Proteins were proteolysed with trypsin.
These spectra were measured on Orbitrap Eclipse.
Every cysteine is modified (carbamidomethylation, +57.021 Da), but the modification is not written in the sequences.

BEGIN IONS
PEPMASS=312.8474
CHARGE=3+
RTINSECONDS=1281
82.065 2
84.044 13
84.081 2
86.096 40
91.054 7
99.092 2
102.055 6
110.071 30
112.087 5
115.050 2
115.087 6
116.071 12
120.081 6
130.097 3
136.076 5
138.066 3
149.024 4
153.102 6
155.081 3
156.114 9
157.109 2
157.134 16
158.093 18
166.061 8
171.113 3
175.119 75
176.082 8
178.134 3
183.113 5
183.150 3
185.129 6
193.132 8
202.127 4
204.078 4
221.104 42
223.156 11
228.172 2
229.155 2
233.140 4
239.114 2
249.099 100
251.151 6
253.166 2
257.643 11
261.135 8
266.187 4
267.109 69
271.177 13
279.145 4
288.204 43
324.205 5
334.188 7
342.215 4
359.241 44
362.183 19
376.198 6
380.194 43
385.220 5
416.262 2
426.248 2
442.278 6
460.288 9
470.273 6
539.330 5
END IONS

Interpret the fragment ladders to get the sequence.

With a charge of 3+, the precursor at m/z 312.8474 amounts to 935.520 Da as a neutral molecule.

The y ions, taken from the C-terminus, build up from water plus a proton (19.018):
y1 175.119: +156.101 = R
y2 288.204: +113.085 = L/I
y3 359.241: +71.037 = A
y4 460.288: +101.047 = T
From the final y ion to the full peptide (MH+): 476.24 = a gap (residues unknown)

We read the b series from the N-terminus, starting from a proton (1.007):
b2 267.109: +266.102 = a gap, perhaps E + H
b3 380.194: +113.085 = L/I

The complement of y 460.288 lies 97.05 from b 380.194: P

These singly charged ions give only part of the sequence: [266.102]LPTALR. L is written for L/I.

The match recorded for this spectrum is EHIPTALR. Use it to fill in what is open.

EH weighs 266.102, for the gap of 266.102.
Total: 935.519 Da calculated, 935.520 Da from the precursor.

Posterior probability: 0.99
Identified fragments: 175.119 [y1+]; 288.204 [y2+]; 359.241 [y3+]; 460.288 [y4+]; 267.109 [b2+]; 380.194 [b3+]; 157.109 [y1-H2O+]; 158.093 [y1-NH3+]; 271.177 [y2-NH3+]; 342.215 [y3-NH3+]; 442.278 [y4-H2O+]; 539.330 [y5-H2O+]; 249.099 [b2-H2O+]; 362.183 [b3-H2O+]; 102.055 [a1+]; 239.114 [a2+]; 157.134 [internal-AL-CO]; 185.129 [internal-AL]; 223.156 [internal-HI-CO]; 251.151 [internal-HI]; 84.044 [imm(E-H2O)]; 86.096 [imm(L/I)]; 110.071 [imm(H)]; 112.087 [imm(R-NH3)]